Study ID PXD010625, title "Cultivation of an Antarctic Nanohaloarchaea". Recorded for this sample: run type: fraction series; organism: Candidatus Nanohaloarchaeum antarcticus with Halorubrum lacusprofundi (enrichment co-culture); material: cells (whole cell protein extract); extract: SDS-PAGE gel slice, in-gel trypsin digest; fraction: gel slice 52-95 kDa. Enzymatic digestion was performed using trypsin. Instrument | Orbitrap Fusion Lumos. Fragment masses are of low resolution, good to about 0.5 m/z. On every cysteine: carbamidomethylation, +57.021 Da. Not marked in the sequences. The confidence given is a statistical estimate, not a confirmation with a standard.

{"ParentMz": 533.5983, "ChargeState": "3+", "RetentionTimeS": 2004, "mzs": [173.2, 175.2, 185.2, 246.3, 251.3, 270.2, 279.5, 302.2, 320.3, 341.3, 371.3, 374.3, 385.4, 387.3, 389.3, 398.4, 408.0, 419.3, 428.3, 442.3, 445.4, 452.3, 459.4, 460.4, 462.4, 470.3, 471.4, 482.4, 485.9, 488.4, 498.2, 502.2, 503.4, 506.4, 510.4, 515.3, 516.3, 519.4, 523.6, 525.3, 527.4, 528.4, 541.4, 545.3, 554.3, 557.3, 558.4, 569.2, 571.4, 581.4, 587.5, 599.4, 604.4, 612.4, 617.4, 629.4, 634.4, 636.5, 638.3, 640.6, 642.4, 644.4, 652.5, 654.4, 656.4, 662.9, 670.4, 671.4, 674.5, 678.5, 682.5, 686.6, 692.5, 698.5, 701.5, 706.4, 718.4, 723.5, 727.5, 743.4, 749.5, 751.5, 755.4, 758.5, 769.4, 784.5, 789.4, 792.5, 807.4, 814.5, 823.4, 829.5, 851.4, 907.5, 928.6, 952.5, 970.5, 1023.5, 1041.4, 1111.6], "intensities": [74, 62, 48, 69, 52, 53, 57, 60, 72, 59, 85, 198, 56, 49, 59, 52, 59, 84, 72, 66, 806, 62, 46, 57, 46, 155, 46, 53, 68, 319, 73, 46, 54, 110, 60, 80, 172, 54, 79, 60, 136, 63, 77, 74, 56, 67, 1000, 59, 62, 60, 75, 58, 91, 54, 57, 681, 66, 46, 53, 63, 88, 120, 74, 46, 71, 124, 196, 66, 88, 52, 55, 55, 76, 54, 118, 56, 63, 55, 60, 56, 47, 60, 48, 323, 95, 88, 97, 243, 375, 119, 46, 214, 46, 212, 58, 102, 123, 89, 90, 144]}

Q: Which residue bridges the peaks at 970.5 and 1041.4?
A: The two peaks differ by 70.9; this matches alanine (A), residue mass 71.0.

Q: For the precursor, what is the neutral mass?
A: The expression (m/z − 1.00728) × 3 evaluates to 1597.773 Da.

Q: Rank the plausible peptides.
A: TAESVGFDYALAQAR, almost certain

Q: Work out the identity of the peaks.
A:
  558.4 y5
  445.4 y4
  629.4 y6
  807.4 b8
  488.4 b5
  792.5 y7
  907.5 y8
  374.3 y3
  470.3 b5-H2O
  1111.6 y10
  970.5 b9
  952.5 b9-H2O
  604.4 b12-H2O++
  1041.4 b10
  1023.5 b10-H2O
  371.3 b4-H2O
  541.4 y5-NH3
  692.5 b7
  545.3 b6
  173.2 b2
  428.3 y4-NH3
  246.3 y2
  175.2 y1
  302.2 b3
  389.3 b4
  612.4 y6-NH3
  749.5 y14++
  471.4 b5-H2O isotope

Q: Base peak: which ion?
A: That peak, m/z 558.4, is y5: the last 5 residues (LAQAR), charge 1+.

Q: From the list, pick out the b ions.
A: b2, b3, b4, b5, b6, b7, b8, b9 and b10.

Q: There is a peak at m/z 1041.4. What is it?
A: m/z 1041.4 is labelled b10, which refers to the first 10 residues (TAESVGFDYA), charge 1+.